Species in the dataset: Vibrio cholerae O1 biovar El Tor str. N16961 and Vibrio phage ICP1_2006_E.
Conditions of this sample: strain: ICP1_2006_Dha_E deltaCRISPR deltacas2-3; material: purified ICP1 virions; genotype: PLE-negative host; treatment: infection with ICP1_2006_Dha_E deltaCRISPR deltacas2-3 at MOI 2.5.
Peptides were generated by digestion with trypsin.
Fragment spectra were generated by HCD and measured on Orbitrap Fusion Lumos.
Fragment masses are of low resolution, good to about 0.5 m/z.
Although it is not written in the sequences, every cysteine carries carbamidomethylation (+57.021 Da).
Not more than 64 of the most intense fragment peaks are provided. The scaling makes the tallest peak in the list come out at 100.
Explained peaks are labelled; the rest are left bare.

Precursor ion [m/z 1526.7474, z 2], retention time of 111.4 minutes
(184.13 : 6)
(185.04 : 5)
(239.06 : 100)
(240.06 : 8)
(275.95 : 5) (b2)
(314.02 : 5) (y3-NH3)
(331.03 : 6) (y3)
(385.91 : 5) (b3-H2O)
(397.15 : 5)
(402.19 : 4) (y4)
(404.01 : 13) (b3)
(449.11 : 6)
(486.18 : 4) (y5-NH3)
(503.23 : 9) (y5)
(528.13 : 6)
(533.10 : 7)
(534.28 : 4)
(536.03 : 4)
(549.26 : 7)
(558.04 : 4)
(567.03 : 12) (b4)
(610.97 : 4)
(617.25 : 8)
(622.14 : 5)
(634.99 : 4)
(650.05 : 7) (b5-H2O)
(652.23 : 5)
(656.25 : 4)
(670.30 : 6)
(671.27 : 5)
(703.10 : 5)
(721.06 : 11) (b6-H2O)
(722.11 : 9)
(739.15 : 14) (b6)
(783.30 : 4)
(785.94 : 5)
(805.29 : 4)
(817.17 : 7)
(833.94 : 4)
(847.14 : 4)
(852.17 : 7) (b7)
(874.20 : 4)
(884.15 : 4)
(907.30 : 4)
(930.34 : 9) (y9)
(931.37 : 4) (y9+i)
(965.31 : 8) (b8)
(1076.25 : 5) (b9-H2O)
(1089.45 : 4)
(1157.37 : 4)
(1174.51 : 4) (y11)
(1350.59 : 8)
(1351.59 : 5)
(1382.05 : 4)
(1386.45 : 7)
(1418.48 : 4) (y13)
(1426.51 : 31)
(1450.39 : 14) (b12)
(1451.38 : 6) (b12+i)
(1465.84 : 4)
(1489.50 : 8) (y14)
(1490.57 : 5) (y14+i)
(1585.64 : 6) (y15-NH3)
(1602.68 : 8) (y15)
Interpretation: DCQYTALLEDKILAEDEDGNE(+14.02)ITALAK
Est. probability: 70%
Also possible: DCQYTALLEDKILAEDE(+14.02)DGNEITALAK (confidence 10%)
The doubt is over which residue is modified.
Observed mass: 3051.480 Da